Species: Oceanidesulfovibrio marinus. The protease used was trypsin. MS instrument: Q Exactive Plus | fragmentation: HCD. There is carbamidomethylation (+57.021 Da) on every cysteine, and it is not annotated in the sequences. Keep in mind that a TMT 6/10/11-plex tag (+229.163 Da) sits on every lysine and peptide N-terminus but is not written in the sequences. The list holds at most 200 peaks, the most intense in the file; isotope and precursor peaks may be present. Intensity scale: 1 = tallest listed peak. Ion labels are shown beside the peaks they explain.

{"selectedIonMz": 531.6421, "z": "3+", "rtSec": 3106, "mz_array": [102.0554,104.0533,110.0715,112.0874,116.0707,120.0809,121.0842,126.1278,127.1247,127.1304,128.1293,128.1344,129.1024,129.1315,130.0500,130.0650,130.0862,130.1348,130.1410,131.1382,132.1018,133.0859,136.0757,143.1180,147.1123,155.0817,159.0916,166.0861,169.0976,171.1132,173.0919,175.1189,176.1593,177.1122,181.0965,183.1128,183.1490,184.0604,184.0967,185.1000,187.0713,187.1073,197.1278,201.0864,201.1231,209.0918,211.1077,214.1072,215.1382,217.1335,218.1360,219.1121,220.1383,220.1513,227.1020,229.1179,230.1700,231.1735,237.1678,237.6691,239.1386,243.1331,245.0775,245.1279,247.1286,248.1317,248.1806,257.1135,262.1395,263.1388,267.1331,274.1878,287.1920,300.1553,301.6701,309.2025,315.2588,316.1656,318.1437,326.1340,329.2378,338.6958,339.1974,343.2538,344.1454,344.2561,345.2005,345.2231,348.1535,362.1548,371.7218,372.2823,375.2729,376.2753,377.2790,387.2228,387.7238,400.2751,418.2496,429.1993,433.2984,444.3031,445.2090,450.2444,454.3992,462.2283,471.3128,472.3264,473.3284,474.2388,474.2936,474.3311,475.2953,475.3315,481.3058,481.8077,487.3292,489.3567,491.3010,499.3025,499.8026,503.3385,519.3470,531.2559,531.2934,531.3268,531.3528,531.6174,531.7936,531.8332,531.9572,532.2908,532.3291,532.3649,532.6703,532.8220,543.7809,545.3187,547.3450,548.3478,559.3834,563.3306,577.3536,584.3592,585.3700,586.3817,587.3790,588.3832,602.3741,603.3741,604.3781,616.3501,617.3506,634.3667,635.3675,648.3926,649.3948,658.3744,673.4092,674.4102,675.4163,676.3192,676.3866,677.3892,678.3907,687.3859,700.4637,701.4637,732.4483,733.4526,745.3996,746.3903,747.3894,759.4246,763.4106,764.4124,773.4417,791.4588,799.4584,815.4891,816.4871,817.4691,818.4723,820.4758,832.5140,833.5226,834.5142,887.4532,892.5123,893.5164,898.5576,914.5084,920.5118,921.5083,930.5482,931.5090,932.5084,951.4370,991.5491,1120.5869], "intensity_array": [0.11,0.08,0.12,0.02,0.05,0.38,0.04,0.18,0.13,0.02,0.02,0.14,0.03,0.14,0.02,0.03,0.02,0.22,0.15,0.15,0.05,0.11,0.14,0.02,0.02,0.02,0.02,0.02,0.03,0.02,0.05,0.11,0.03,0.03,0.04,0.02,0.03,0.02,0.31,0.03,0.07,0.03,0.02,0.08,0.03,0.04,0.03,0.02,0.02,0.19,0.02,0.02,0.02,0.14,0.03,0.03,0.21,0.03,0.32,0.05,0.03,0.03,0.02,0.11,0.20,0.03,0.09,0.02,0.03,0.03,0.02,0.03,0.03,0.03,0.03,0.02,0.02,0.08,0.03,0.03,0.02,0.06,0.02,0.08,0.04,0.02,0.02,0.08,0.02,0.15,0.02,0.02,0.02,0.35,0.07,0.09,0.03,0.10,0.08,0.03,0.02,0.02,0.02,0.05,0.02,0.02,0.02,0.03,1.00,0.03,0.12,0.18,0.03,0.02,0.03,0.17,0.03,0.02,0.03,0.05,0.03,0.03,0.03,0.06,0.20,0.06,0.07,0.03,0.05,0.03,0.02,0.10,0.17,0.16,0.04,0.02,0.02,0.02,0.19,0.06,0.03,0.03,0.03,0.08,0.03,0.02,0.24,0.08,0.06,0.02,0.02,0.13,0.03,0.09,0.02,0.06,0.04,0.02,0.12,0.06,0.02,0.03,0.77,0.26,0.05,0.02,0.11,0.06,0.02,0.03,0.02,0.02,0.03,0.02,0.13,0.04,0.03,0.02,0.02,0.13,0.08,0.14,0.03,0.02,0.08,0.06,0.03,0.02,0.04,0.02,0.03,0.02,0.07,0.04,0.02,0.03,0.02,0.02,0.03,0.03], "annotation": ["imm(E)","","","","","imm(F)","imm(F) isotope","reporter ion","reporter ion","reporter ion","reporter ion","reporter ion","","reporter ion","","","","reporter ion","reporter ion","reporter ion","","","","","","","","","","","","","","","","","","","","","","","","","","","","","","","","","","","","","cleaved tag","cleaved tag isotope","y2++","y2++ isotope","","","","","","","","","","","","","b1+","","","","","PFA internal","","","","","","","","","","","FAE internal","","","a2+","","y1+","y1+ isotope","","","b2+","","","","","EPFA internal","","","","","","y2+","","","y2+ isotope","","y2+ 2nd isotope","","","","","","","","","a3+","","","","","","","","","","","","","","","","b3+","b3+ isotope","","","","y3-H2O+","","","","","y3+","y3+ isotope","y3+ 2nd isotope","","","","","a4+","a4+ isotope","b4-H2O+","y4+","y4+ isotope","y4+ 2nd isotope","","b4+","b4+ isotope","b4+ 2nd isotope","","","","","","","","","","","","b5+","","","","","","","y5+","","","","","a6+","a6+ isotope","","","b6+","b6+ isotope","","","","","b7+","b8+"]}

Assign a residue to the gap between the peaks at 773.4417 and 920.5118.
Subtraction gives 147.0701, which matches the residue mass of phenylalanine (F) (147.0684).

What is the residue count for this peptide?
Its length is 10 residues.

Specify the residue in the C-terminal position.
Lysine (K)

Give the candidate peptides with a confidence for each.
GLFEPFAEPK
Chance of being right: 99%

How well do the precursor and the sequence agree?
Against the calculated m/z of 531.6411, the error is +1.8 ppm.

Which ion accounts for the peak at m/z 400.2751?
The peak at m/z 400.2751 is assigned to b2+, which represents the first 2 residues (GL), charge 1+.

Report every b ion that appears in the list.
b1, b2, b3, b4, b5, b6, b7 and b8.

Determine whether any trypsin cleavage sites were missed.
It has none.